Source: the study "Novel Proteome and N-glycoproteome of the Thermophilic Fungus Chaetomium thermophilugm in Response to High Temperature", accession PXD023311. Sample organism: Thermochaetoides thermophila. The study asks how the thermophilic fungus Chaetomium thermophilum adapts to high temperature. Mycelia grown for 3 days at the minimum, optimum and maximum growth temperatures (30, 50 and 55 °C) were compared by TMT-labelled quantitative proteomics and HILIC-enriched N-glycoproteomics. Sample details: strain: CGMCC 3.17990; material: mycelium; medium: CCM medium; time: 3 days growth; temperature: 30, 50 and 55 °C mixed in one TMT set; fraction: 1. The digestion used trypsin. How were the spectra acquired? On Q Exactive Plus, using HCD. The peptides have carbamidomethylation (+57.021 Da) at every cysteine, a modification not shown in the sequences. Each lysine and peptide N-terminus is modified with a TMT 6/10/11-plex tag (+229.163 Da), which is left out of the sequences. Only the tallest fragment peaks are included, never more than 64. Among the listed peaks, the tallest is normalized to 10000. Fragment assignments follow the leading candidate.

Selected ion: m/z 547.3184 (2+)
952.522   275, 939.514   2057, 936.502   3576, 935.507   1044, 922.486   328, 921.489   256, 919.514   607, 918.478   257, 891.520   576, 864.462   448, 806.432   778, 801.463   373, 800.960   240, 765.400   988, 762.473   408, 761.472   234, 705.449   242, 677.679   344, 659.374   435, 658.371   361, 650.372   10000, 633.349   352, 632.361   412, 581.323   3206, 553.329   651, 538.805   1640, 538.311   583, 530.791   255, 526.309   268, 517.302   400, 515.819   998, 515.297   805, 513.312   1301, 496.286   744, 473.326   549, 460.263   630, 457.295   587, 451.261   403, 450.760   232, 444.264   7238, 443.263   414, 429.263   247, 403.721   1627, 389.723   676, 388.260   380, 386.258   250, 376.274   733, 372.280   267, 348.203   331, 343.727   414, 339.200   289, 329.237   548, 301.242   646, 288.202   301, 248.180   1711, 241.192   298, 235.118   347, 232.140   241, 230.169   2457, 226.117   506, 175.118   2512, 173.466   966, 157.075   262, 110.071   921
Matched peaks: 175.12 -> y1 +R, 288.20 -> y2 +L, 513.31 -> y4 +PQ, 650.37 -> y5 +H, 765.40 -> y6 +D, 329.24 -> b1 +V, 444.26 -> b2 +D, 581.32 -> b3 +H, 806.43 -> b5 +PQ, 403.72 -> b5++, 919.51 -> b6 +L, 460.26 -> b6++, 496.29 -> y4-NH3, 633.35 -> y5-NH3, 451.26 -> b6-H2O++, 301.24 -> a1, 553.33 -> a3, 891.52 -> a6, 538.31 -> precursor-H2O++, 538.81 -> precursor-NH3++, 226.12 -> internal PQ, 235.12 -> internal HP, 339.20 -> internal PQL, 110.07 -> H immonium, 230.17 -> tag ion
Leading candidate: VDHPQLR [very likely]
Modified residues: only the fixed ones
Calculated monoisotopic mass: 1092.6243 Da
Precursor error: -1.9 ppm
Backbone bonds with an ion: 5 of 6
Source protein: F-box domain-containing protein (CTHT_0046600, G0S9P2)
Residues: 656-662
Species: Chaetomium thermophilum